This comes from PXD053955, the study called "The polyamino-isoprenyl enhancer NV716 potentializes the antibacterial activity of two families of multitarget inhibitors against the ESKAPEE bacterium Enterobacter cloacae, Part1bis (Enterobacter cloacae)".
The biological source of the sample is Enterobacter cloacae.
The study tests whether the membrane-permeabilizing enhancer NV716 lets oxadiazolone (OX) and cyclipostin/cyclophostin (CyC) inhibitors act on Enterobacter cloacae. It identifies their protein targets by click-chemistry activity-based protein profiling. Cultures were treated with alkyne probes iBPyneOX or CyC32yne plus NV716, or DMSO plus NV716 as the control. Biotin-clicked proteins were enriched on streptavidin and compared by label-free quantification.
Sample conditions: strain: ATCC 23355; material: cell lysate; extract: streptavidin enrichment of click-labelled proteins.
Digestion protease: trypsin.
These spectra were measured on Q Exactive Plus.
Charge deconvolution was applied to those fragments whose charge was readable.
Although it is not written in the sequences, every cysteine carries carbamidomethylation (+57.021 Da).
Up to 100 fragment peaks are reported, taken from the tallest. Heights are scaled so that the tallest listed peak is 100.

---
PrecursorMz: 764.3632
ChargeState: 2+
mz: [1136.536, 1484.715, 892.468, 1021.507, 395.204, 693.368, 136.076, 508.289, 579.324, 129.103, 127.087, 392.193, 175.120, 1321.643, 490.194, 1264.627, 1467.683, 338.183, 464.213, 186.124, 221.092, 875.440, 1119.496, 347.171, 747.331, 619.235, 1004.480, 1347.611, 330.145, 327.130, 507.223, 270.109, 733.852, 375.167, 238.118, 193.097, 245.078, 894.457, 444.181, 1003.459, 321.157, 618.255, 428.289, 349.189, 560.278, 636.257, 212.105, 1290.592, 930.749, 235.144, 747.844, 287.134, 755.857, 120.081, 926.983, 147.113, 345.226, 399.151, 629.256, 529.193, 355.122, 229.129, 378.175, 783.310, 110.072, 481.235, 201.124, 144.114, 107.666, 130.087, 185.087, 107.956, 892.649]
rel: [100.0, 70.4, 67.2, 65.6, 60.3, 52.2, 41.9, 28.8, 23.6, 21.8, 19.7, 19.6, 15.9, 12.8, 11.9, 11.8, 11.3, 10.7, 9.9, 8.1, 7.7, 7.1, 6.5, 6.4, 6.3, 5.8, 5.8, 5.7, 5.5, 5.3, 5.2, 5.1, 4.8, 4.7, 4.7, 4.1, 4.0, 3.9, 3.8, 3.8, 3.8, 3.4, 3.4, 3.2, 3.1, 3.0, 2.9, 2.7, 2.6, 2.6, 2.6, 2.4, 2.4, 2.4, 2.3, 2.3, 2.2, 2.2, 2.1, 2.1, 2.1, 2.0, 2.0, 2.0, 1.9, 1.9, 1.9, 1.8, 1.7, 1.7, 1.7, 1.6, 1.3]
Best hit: YGK[Carbamyl]DEQANALGYR, 0.60; else [Carbamyl]-YGKDEQANALGYR, 0.30
Observed mass: 1526.712 Da
Annotation (best match): imm. Y (136.076), y1 (175.120), a2 (193.097), b2 (221.092), internal GK[Carbamyl] (229.129), internal DE (245.078), internal K[Carbamyl]D (287.134), y2-NH3 (321.157), y2 (338.183), b3-NH3 (375.167), y3-NH3 (378.175), b3 (392.193), y3 (395.204), b4-NH3 (490.194), b4 (507.223), y4 (508.289), y5 (579.324), b5-H2O (618.255), b5-NH3 (619.235), y6 (693.368), precursor-NH3(2+) (755.857), y8-NH3 (875.440), y8 (892.468), y9-NH3 (1004.480), y9 (1021.507), y10 (1136.536)